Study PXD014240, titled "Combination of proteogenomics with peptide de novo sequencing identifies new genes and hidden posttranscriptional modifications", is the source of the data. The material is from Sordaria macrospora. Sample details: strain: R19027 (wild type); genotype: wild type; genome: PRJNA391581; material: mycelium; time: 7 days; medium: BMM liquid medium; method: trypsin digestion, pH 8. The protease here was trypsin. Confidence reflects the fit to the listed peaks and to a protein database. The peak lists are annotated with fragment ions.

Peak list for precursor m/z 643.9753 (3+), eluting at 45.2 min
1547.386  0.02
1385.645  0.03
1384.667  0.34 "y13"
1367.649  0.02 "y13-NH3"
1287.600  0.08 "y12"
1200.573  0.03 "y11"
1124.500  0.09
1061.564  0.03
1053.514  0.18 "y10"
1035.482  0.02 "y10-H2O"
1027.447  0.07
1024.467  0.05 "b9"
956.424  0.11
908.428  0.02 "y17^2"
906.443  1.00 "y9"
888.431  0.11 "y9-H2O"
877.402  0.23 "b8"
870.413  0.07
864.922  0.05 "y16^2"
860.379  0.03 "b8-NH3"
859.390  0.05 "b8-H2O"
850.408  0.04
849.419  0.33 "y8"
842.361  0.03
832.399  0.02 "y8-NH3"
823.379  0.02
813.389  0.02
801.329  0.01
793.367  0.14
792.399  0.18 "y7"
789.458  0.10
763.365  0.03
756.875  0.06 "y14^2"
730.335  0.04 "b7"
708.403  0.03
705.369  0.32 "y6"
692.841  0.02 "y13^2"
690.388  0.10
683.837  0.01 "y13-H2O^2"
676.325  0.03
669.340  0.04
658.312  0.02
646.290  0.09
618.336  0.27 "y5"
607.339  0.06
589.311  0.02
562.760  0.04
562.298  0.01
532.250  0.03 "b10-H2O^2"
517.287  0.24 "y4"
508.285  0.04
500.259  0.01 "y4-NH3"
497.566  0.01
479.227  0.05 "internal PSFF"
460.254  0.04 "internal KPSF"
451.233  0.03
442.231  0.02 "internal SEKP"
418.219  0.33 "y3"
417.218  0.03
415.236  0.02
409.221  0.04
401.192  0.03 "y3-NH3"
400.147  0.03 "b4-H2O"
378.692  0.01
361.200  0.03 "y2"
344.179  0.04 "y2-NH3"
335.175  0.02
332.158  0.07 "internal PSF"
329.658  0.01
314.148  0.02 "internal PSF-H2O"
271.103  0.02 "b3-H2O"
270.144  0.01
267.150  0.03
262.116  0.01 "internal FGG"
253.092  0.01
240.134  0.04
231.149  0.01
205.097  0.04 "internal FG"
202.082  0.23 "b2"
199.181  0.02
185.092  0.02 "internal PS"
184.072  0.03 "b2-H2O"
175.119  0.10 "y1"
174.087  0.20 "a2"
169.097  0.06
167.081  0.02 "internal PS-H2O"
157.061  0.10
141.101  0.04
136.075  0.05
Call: NSSEKPSFFGGSSTVGWR
ID confidence: 0.99
Close rivals: none
Modified residues: none; Calculated mass: 1928.9017 Da; Precursor mass error: +1.2 ppm; Matched intensity: 73%; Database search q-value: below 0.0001; Observed mass: 1928.904 Da
Probable second peptide in the scan: VTHAVVTVPAYFNDNQR (3+), giving 409.221: b4; 417.218: y3; 508.285: b5; 646.290: y5; 708.403: b7; 956.424: y7